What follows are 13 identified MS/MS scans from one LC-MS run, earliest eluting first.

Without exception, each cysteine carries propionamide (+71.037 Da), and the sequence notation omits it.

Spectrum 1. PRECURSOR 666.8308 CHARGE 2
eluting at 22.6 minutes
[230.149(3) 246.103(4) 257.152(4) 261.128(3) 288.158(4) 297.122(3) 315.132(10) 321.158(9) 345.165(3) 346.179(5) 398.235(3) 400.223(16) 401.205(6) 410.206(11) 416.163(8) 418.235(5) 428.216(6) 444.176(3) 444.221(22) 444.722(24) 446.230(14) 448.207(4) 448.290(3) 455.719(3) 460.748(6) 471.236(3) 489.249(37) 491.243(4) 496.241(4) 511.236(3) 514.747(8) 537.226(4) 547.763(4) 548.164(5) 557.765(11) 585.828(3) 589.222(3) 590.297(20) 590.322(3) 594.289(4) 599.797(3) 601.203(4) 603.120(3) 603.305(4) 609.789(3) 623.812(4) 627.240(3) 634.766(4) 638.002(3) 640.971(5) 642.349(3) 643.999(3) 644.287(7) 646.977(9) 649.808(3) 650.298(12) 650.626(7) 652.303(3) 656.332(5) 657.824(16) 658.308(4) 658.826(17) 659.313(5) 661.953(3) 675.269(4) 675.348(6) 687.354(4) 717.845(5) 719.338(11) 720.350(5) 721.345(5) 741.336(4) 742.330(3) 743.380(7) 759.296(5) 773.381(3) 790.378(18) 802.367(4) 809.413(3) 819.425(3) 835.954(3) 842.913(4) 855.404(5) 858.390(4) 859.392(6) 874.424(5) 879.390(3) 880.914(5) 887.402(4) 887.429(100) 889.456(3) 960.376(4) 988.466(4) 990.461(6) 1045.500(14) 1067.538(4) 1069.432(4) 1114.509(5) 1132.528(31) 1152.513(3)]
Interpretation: SISGTPAETPACK (firm, 99%)
Matched intensity: 49%; Bonds covered: 9 of 12
Fragment assignments: {"288.16": "b3", "321.16": "y2", "428.22": "b5-H2O", "444.22": "y8 2+", "444.72": "y8 2+ isotope", "446.23": "b5", "471.24": "y4-H2O", "489.25": "y4", "496.24": "PAETP internal", "514.75": "y10-NH3 2+", "557.77": "y11-H2O 2+", "590.30": "y5", "657.82": "precursor-H2O 2+", "658.31": "precursor-NH3 2+", "719.34": "y6", "790.38": "y7", "887.43": "y8", "988.47": "y9", "1045.50": "y10", "1114.51": "y11-H2O", "1132.53": "y11"}

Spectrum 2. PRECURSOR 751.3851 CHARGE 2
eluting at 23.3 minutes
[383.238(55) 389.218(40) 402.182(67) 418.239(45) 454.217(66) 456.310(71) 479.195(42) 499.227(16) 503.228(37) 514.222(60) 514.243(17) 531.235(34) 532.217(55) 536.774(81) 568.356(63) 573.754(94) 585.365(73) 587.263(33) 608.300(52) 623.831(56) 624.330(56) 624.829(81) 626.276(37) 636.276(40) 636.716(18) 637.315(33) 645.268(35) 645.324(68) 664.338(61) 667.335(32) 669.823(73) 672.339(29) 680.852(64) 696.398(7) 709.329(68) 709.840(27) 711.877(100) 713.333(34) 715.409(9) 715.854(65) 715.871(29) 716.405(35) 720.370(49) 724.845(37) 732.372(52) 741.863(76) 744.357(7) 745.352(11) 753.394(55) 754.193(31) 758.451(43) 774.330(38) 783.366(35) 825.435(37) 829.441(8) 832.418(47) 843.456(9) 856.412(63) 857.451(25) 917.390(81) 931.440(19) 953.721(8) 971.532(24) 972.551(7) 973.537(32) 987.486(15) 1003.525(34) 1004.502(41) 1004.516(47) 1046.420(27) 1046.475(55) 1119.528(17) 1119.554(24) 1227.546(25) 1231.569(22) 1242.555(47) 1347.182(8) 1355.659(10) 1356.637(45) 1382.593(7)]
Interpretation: AAMQEKEEEPVIK (firm, 99%)
Matched intensity: 16%; Bonds covered: 8 of 12
Fragment assignments: {"402.18": "b4", "456.31": "y4", "585.37": "y5", "669.82": "b12-NH3 2+", "696.40": "y6-H2O", "715.87": "y12 2+", "825.44": "y7-H2O", "843.46": "y7", "917.39": "b8", "971.53": "y8", "1242.56": "b11", "1355.66": "b12"}

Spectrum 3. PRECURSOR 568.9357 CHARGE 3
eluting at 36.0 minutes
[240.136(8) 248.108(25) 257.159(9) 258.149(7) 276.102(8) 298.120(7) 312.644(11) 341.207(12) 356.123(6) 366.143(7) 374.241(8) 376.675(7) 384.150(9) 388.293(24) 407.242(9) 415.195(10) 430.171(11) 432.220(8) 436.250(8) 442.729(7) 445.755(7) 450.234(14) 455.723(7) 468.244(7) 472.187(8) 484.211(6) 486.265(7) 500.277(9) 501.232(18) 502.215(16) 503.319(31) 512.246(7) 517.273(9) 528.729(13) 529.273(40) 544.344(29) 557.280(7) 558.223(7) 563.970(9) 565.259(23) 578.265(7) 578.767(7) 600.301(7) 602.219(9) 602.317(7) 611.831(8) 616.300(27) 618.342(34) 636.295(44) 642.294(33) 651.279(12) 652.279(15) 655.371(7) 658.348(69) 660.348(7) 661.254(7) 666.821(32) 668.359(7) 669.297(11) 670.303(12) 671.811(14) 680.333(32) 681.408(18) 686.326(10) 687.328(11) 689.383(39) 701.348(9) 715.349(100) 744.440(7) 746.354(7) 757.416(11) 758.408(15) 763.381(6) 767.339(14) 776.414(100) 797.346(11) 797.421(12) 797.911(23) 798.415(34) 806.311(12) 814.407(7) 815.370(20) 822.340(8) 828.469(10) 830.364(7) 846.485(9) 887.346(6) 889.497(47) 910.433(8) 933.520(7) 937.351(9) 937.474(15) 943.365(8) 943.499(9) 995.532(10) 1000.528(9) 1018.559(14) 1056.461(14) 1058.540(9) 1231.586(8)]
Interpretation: TCPTCNDFHGLVQK (firm, 99%)
Matched intensity: 23%; Bonds covered: 9 of 13
Fragment assignments: {"248.11": "a2", "257.16": "y2-H2O", "258.15": "y2-NH3", "276.10": "b2", "341.21": "y6 2+", "374.24": "y3", "407.24": "HGLV internal", "529.27": "y9 2+", "544.34": "y5", "616.30": "y10 2+", "666.82": "y11 2+", "681.41": "y6", "715.35": "y12 2+", "828.47": "y7", "943.50": "y8", "1231.59": "y10"}
Apparently also in the isolation window: DM(+15.99)GYHVSMMADSTSR (3+, m/z 568.57): y4 450.23, y5 565.26, y6 636.30, y7 767.34, b7 806.31, b8 937.35

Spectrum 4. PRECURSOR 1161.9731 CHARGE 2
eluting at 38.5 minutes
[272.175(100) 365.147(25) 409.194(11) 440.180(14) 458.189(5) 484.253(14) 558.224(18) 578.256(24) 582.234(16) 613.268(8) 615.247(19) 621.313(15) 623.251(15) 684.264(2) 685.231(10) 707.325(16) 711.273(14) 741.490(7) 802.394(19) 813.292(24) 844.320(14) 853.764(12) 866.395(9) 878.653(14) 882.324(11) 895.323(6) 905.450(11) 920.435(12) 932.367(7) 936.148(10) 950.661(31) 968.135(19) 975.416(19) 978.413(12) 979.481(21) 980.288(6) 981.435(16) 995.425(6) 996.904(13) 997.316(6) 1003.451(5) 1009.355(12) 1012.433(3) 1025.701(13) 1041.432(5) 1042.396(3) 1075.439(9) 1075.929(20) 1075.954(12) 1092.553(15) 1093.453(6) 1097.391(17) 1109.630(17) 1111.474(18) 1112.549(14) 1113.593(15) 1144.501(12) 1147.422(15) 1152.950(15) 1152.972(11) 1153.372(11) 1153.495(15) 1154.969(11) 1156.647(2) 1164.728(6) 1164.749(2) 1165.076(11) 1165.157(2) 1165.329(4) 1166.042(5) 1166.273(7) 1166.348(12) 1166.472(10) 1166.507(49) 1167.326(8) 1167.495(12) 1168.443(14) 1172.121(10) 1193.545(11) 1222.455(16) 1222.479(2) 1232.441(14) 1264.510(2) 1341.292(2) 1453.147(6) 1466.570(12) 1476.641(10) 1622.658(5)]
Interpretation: (+42.01)-MEAPSGSEPGGDGAGDCAHPDPR (firm, 99%)
Matched intensity: 26%; Bonds covered: 11 of 22
Fragment assignments: {"272.18": "y2", "458.19": "PSGSE internal", "484.25": "y4", "558.22": "b5", "615.25": "b6", "621.31": "y5", "684.26": "b7-H2O", "866.40": "y7", "975.42": "y20 2+", "981.44": "y8", "1042.40": "b11", "1075.44": "y22 2+", "1152.97": "precursor-H2O 2+", "1166.51": "y11", "1264.51": "y12-NH3"}

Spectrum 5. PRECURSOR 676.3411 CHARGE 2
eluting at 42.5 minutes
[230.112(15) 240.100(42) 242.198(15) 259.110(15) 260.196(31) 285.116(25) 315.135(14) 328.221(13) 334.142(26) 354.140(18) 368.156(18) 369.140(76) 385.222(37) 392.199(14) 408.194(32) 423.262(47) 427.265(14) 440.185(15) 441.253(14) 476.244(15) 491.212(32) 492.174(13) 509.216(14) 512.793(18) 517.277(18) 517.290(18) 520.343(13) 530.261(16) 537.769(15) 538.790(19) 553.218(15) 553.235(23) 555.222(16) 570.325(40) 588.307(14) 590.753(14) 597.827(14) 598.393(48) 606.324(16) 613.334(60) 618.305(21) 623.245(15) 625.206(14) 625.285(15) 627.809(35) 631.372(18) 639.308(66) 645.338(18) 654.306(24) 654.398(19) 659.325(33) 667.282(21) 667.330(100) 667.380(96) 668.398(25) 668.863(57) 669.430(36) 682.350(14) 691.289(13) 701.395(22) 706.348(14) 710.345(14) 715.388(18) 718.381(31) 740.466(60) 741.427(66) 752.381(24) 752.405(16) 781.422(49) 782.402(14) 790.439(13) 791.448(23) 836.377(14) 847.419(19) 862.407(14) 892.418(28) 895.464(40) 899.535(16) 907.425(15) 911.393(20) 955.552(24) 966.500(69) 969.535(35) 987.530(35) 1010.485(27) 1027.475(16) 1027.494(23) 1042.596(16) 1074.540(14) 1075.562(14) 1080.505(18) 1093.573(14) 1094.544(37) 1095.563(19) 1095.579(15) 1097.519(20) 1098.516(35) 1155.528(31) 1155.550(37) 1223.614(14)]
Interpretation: QEQANNPFYIK (firm, 99%)
Matched intensity: 27%; Bonds covered: 7 of 10
Fragment assignments: {"230.11": "a2", "240.10": "b2-H2O", "260.20": "y2", "368.16": "b3-H2O", "369.14": "b3-NH3", "408.19": "PFY internal", "423.26": "y3", "553.24": "b5-H2O", "570.33": "y4", "667.28": "b6-H2O", "667.33": "precursor-H2O 2+", "667.38": "y5", "781.42": "y6", "895.46": "y7", "911.39": "b8-H2O", "966.50": "y8"}

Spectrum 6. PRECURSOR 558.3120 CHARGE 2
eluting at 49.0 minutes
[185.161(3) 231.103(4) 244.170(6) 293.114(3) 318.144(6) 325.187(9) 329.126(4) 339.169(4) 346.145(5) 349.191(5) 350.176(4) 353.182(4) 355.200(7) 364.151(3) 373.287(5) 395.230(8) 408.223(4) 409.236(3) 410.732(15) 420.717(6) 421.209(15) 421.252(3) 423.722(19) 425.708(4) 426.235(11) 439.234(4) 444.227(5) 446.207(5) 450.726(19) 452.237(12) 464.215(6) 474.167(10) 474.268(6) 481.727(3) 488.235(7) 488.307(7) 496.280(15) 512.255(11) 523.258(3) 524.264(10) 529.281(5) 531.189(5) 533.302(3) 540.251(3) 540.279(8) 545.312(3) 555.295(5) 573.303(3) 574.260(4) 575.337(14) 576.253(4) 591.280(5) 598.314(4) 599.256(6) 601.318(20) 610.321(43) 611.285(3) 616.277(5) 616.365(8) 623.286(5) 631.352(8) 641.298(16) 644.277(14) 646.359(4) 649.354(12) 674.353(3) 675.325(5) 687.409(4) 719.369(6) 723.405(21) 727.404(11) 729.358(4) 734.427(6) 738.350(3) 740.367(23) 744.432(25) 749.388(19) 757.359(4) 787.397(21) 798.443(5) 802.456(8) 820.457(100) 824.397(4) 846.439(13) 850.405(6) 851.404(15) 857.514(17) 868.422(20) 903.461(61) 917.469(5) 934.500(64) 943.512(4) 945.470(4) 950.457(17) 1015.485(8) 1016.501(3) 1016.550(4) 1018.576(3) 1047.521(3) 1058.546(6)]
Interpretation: VLGPCSDILK (firm, 99%)
Matched intensity: 15%; Bonds covered: 7 of 9
Fragment assignments: {"185.16": "a2", "373.29": "y3", "423.72": "y7 2+", "452.24": "y8 2+", "488.31": "y4", "575.34": "y5", "749.39": "y6", "846.44": "y7", "903.46": "y8", "1016.55": "y9"}
Apparently also in the isolation window: VFQVEYAMK (2+, m/z 557.79): y3 349.19, b4 474.27, y4 512.26, y5 641.30, y6 740.37, y7 868.42, y8 1015.49

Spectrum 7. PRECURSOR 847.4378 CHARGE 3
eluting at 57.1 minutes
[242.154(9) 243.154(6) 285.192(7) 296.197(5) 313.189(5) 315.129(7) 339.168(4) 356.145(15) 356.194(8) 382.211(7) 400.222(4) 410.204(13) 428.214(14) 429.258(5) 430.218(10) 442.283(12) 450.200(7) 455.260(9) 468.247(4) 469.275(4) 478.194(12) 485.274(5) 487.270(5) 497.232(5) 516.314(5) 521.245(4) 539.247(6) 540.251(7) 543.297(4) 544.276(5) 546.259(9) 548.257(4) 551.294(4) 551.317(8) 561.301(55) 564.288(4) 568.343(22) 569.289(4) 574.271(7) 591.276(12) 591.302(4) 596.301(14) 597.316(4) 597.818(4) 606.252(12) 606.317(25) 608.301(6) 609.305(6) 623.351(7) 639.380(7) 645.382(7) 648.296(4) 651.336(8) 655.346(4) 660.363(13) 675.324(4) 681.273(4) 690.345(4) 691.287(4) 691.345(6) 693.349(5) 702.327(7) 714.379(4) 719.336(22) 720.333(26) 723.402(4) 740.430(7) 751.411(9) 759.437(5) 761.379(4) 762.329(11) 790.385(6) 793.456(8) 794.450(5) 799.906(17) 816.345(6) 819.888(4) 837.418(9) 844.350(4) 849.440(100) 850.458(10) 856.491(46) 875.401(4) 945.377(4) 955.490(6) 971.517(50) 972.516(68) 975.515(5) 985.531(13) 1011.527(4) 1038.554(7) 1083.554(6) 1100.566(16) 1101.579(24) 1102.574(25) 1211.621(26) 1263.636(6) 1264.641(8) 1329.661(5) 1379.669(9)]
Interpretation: VVNAAIATASSASGEPEEPVVPSTTR (good, 90%)
Matched intensity: 31%; Bonds covered: 11 of 25
Fragment assignments: {"285.19": "a3", "296.20": "PVV internal", "313.19": "b3", "356.15": "EPE internal", "356.19": "VNAA internal", "455.26": "b5", "543.30": "y5-H2O", "544.28": "y5-NH3", "551.32": "b6-NH3", "561.30": "y5", "568.34": "b6", "597.32": "y11-H2O 2+", "597.82": "y11-H2O 2+ isotope", "606.32": "y11 2+", "639.38": "b7", "651.34": "PEEPVV internal", "660.36": "y6", "690.35": "y13-H2O 2+", "723.40": "b8-NH3", "740.43": "b8", "759.44": "y7", "793.46": "b9-H2O", "794.45": "b9-NH3", "856.49": "y8", "985.53": "b11", "1038.55": "b12-H2O", "1211.62": "y11", "1329.66": "b15", "1379.67": "y13-H2O"}

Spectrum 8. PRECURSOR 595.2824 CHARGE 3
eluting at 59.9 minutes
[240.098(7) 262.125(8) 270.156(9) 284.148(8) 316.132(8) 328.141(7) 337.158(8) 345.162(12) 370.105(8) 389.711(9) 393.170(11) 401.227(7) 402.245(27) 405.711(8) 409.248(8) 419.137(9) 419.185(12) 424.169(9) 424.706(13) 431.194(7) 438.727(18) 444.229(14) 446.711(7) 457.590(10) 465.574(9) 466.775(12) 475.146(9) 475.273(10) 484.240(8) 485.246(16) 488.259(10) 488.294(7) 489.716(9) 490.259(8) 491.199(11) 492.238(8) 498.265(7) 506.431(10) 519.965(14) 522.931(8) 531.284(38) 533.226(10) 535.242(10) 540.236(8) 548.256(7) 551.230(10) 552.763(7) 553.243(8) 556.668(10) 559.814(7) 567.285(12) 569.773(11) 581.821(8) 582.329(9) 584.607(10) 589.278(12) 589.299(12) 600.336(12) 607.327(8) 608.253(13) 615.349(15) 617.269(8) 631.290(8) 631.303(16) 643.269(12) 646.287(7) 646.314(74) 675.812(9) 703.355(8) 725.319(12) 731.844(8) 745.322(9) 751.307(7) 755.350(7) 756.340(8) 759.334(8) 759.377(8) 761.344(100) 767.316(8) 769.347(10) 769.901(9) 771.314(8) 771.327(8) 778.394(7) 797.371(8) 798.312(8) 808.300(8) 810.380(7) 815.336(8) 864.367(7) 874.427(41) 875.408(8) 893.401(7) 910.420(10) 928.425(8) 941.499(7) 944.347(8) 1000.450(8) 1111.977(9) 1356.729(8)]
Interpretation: EKPFM(+15.99)FNLDDENIR (good, 90%)
Matched intensity: 31%; Bonds covered: 5 of 13
Fragment assignments: {"402.25": "y3", "446.71": "b7-H2O 2+", "485.25": "b4-NH3", "531.28": "y4", "569.77": "b9 2+", "589.28": "precursor-H2O 3+", "631.29": "b5-H2O", "646.31": "y5", "755.35": "y12-NH3 2+", "761.34": "y6", "874.43": "y7", "893.40": "b7-NH3", "910.42": "b7"}

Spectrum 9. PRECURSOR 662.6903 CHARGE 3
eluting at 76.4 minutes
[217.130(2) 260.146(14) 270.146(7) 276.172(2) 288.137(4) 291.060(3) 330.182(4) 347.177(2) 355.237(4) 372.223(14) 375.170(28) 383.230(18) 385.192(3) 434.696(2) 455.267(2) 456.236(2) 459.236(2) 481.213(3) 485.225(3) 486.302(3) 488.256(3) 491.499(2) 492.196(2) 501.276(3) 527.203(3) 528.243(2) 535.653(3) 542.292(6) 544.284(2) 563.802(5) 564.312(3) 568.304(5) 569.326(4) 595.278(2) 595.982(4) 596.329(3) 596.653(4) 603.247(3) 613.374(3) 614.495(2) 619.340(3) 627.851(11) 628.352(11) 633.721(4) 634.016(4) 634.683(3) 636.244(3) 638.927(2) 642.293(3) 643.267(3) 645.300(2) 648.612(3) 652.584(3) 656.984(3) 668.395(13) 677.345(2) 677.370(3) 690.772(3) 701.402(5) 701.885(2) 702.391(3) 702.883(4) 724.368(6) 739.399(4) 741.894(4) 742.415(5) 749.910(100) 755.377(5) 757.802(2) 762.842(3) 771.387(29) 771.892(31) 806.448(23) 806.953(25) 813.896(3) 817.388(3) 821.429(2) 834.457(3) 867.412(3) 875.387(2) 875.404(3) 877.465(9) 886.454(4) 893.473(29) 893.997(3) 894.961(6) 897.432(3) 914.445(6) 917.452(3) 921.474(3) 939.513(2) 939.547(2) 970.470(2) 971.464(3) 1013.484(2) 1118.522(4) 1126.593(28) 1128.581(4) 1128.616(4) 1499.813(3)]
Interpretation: SLCIPFKPLCELQPGAK (firm, 99%)
Matched intensity: 46%; Bonds covered: 8 of 16
Fragment assignments: {"347.18": "a3", "372.22": "y4", "375.17": "b3", "385.19": "CIP internal", "488.26": "b4", "563.80": "y10 2+", "595.98": "y15 3+", "613.37": "y6", "619.34": "y11-NH3 2+", "627.85": "y11 2+", "628.35": "y11 2+ isotope", "742.42": "y7", "749.91": "y13 2+", "755.38": "PLCELQ internal", "806.45": "y14 2+", "806.95": "y14 2+ isotope", "893.47": "y15 2+", "939.51": "b8-H2O", "1126.59": "y10"}

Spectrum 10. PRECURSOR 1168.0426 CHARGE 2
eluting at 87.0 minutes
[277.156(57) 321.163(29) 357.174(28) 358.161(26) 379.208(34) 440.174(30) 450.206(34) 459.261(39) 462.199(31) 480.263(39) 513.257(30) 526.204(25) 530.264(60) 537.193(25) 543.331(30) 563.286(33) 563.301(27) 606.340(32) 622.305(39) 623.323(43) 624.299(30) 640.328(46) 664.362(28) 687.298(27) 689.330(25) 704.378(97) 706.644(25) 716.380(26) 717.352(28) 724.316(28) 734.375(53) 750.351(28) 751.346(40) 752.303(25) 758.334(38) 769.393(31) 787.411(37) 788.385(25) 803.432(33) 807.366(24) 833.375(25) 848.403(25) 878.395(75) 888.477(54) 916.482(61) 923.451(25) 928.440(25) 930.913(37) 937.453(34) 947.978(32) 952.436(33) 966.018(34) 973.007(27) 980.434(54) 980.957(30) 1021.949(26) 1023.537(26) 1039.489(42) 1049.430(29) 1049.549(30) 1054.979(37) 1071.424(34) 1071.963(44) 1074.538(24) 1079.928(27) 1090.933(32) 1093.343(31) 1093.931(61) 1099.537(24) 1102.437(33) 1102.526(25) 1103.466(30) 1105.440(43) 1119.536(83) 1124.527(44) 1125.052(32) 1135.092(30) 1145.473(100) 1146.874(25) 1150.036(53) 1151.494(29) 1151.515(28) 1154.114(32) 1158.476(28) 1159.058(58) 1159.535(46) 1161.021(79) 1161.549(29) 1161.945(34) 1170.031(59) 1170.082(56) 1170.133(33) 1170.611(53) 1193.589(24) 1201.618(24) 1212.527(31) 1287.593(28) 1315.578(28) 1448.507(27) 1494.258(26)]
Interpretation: LYVTYFGGDEAAGLEADLECK (firm, 99%)
Matched intensity: 18%; Bonds covered: 10 of 20
Fragment assignments: {"277.16": "b2", "321.16": "y2", "450.21": "y3", "459.26": "b4-H2O", "563.29": "y4", "640.33": "b5", "769.39": "b6-H2O", "787.41": "b6", "878.40": "y7", "980.43": "y18 2+", "1102.53": "y10-NH3", "1119.54": "y10", "1159.06": "precursor-H2O 2+", "1159.54": "precursor-NH3 2+", "1287.59": "b12"}

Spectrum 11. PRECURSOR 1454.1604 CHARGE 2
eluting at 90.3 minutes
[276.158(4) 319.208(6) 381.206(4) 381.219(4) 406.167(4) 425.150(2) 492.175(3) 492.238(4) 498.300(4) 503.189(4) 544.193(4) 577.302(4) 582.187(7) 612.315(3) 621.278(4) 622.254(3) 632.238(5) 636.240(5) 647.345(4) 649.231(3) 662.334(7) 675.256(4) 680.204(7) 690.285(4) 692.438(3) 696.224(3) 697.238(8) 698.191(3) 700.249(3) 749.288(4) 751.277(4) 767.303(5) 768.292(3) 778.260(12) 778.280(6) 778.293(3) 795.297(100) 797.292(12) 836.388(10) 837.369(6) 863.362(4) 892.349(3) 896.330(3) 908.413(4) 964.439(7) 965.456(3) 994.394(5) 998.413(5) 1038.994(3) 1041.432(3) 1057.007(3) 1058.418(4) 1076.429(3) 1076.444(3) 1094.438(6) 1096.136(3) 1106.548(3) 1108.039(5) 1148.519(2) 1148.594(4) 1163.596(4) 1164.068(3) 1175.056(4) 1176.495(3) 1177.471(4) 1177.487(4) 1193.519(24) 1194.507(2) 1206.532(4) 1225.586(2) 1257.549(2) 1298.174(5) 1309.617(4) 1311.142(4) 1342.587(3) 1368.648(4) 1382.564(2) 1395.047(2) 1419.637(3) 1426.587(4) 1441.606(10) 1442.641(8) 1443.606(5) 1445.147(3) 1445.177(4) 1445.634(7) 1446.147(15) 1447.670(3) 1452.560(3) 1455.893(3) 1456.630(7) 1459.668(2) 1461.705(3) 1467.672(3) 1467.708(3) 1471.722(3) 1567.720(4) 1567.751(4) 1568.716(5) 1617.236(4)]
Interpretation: CDYENVPTTVFTPLEYGACGLSEEK (firm, 99%)
Matched intensity: 45%; Bonds covered: 14 of 24
Fragment assignments: {"276.16": "y2", "425.15": "a3", "492.24": "y4", "582.19": "b4", "662.33": "y6", "696.22": "b5", "767.30": "a6", "778.28": "b6-NH3", "795.30": "b6", "836.39": "y7", "892.35": "b7", "964.44": "y9", "1057.01": "y19 2+", "1076.43": "b9-H2O", "1094.44": "b9", "1106.55": "y20 2+", "1176.50": "b10-NH3", "1193.52": "b10", "1309.62": "y23 2+", "1441.61": "b12", "1445.15": "precursor-H2O 2+", "1445.63": "precursor-NH3 2+", "1446.15": "precursor-NH3 2+ isotope", "1567.72": "y14", "1568.72": "y14 isotope"}

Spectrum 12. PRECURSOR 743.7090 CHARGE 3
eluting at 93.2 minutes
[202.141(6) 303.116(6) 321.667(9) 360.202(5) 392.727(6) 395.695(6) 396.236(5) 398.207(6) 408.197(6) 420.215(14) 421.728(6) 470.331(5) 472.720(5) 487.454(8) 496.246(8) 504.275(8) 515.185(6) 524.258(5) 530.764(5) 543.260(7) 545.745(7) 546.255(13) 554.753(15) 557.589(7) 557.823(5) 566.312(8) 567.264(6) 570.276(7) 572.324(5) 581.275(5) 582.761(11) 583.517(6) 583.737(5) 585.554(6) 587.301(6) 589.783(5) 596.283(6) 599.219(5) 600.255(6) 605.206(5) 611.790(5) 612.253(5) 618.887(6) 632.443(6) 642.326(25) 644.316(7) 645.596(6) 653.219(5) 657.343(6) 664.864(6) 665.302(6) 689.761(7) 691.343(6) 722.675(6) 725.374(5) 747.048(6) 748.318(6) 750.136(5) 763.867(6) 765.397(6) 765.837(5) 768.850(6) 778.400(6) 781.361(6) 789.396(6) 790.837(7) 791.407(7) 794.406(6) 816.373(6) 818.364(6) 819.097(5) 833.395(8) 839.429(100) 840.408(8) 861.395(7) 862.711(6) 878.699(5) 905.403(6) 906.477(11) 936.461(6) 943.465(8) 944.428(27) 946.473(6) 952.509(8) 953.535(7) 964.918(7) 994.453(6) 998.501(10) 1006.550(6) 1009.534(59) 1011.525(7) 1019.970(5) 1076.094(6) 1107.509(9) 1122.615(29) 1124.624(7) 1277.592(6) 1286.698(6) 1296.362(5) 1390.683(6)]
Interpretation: VM(+15.99)LPGQCQYLGLPVADYFK (good, 90%)
Matched intensity: 36%; Bonds covered: 7 of 18
Fragment assignments: {"420.22": "y7 2+", "546.26": "PVADY internal", "642.33": "b6", "794.41": "y13 2+", "816.37": "b7", "839.43": "y7", "944.43": "b8", "952.51": "y8", "1009.53": "y9", "1107.51": "b9", "1122.62": "y10", "1277.59": "b11", "1390.68": "b12"}

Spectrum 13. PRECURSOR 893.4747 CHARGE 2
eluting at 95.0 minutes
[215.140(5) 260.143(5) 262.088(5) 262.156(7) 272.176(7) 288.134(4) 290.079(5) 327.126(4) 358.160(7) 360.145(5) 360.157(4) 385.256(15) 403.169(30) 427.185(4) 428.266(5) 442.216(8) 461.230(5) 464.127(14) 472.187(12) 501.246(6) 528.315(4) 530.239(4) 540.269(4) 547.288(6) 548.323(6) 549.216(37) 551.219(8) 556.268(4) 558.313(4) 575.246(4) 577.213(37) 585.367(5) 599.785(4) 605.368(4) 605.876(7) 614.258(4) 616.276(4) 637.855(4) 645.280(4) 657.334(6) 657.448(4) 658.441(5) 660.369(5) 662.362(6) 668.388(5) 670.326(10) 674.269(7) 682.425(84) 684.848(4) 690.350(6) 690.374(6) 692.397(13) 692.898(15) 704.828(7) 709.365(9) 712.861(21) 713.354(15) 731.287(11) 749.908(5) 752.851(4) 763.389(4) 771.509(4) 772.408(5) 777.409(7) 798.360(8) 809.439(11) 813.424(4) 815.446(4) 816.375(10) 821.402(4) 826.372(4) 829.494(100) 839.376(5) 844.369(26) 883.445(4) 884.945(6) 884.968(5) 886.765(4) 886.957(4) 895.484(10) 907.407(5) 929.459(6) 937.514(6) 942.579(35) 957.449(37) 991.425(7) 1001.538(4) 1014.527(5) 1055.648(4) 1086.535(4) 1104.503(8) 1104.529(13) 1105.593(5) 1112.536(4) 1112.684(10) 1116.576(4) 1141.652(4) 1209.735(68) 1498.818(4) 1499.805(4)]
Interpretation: LCDCPGLIFPSLLPR (firm, 99%)
Matched intensity: 61%; Bonds covered: 11 of 14
Fragment assignments: {"260.14": "a2", "262.09": "CD-CO internal", "272.18": "y2", "288.13": "b2", "290.08": "CD internal", "385.26": "y3", "403.17": "b3", "442.22": "CPGL internal", "464.13": "CDC internal", "528.32": "PGLIF internal", "549.22": "a4", "577.21": "b4", "585.37": "y5", "605.37": "y11 2+", "674.27": "b5", "682.43": "y6", "692.40": "y12 2+", "692.90": "y12 2+ isotope", "731.29": "b6", "749.91": "y13 2+", "816.38": "a7", "829.49": "y7", "844.37": "b7", "884.97": "precursor-NH3 2+", "929.46": "a8", "942.58": "y8", "957.45": "b8", "1104.53": "b9", "1112.68": "y10", "1209.74": "y11", "1498.82": "y13"}

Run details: Sampled organism(s): Homo sapiens. Experimental condition: material: cerebral cortex; clinical group: chronic traumatic encephalopathy; extract: sarkosyl-insoluble fraction. Digest: trypsin. The mass spectrometer was timsTOF Pro.